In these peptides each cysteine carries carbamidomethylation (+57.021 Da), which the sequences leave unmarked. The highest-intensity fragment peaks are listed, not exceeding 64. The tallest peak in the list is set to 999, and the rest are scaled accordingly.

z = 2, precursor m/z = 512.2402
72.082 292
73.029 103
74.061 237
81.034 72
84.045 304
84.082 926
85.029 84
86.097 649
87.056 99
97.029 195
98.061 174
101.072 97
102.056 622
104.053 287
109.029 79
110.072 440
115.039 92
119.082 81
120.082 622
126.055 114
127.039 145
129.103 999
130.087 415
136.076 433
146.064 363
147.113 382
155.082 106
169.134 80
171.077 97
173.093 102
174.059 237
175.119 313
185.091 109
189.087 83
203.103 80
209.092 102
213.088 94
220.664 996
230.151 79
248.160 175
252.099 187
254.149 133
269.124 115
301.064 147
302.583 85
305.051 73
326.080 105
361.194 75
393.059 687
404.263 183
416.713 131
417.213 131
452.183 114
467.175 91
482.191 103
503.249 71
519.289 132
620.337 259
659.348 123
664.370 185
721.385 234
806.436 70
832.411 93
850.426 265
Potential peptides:
* (+42.01)-METTDTKR (prob. 99%)
Molecular formula: C40H70N12O17S | Calculated monoisotopic mass: 1022.4703 Da | Error: -4.3 ppm | Share of listed intensity explained: 32% | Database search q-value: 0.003 | Source protein: tyrosine--tRNA ligase (PF3D7_0807900, Q8IAR7) | Residues: 1-8 | Organism: Plasmodium falciparum | Precursor neutral mass: 1022.466 Da | Order not fixed by the main ion series: T6-K7
Interpreted peaks:
- imm. T, 74.06
- imm. E-H2O, 84.05
- imm. K-NH3, 84.08
- imm. E, 102.06
- imm. M, 104.05
- a1, 146.06
- b1, 174.06
- y1, 175.12
- y6^2, 361.19
- y3, 404.26
- y7-H2O^2, 416.71
- y7-H2O^2 13C, 417.21
- y4, 519.29
- y5, 620.34
- y6, 721.39
- y7-H2O, 832.41
- y7, 850.43

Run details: Species: Plasmodium falciparum 3D7. The sample: treatment: Myc-Trap immunoprecipitation; extract: anti-Myc immunoprecipitate eluate. Digested with trypsin. Spectra were recorded on Q Exactive HF using HCD fragmentation.